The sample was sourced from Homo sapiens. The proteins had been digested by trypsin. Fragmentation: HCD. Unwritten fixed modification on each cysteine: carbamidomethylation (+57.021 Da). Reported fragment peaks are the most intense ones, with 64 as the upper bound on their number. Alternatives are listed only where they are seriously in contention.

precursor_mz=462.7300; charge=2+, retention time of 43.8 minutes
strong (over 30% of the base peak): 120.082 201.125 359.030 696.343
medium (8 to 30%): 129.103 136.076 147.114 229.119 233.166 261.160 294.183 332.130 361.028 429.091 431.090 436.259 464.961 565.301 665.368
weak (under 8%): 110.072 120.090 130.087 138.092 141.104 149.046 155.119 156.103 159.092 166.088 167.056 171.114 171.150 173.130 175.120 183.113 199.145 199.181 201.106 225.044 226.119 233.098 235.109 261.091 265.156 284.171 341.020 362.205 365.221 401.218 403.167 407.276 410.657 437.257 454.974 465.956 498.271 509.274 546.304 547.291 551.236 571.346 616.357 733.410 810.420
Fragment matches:
147.114: y1
294.183: y2
365.221: y3
436.259: y4
565.301: y5
696.343: y6
229.119: b2
129.103: y1-H2O
130.087: y1-NH3
547.291: y5-H2O
201.125: a2
233.098: internal ME-CO
261.091: internal ME
332.130: internal MEA
403.167: internal MEAA
120.082: Imm-F
Peptide: DLMEAAFK
P(correct): 99%
Mods: none; Calculated monoisotopic mass: 923.4423 Da; Bonds covered: 6 of 7; Source protein: Midasin (MDN1, Q9NU22); Residues: 147-154; Organism: Homo sapiens; Observed mass: 923.445 Da; Residues the ladder does not order: D1-L2